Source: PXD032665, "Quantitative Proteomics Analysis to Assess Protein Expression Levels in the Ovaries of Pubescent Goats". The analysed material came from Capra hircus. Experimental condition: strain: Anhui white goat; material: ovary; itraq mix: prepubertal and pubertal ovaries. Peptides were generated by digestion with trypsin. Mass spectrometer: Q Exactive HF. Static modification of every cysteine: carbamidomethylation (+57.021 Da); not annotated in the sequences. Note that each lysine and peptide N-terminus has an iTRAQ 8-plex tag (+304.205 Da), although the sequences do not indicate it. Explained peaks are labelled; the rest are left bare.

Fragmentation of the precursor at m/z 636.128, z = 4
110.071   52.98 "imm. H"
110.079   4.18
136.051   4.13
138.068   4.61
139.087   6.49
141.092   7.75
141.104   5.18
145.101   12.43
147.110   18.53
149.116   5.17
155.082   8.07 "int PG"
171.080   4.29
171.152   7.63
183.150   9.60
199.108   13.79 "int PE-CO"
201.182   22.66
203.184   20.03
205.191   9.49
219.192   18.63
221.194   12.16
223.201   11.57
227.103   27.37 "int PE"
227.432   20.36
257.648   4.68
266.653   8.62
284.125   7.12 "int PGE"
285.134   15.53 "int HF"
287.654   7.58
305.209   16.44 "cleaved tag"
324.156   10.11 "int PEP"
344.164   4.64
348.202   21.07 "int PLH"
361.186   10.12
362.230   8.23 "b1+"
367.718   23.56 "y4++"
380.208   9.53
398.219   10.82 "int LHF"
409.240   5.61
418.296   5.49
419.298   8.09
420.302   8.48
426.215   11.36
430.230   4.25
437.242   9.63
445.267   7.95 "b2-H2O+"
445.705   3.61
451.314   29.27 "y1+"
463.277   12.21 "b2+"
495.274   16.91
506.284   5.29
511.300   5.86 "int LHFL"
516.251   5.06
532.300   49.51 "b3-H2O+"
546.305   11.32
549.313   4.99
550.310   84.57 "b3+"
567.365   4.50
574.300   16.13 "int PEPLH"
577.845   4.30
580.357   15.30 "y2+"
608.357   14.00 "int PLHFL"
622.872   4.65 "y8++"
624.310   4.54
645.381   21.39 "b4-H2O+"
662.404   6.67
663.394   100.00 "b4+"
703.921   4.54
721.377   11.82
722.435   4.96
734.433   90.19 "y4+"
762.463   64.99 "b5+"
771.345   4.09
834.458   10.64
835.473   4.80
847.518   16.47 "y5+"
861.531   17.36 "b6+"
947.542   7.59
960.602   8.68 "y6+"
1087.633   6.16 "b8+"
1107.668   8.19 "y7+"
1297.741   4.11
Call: GTSIVVPEPLHFLLPGEK - high, 99%
Mods: only the fixed ones
Calculated monoisotopic mass: 2540.4828 Da
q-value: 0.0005
Source protein: Ufm1-specific protease 2 (UFSP2, A0A452ECD1)
Residues: 190-207
Organism: Capra hircus
Residues the ladder does not order: P7-E8, P9-L10, P15-G16